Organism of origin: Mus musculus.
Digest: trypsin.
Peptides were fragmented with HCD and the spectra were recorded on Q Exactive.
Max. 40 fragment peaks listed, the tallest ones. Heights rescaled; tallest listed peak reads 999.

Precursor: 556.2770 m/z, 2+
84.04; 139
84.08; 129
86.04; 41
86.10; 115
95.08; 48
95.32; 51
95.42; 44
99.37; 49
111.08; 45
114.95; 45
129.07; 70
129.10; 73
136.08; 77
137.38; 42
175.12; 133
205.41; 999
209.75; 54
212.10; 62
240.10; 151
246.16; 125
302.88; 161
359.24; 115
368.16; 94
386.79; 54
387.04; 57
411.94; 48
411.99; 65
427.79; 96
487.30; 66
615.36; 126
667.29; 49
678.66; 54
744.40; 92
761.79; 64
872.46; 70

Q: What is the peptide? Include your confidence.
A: (-17.03)-QQQEQQLAR
Match confidence: confident

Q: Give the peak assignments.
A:
* 84.04 = a(1)
* 86.10 = L/I immonium
* 175.12 = y(1)
* 212.10 = a(2)
* 240.10 = b(2)
* 246.16 = y(2)
* 359.24 = y(3)
* 368.16 = b(3)
* 487.30 = y(4)
* 615.36 = y(5)
* 744.40 = y(6)
* 872.46 = y(7)

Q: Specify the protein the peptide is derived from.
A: Trinucleotide repeat-containing gene 6B protein (Tnrc6b, Q8BKI2), residues 1281 to 1289.

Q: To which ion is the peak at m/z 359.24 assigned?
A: The peak at m/z 359.24 comes from y(3), that is, the last 3 residues (LAR), charge 1+.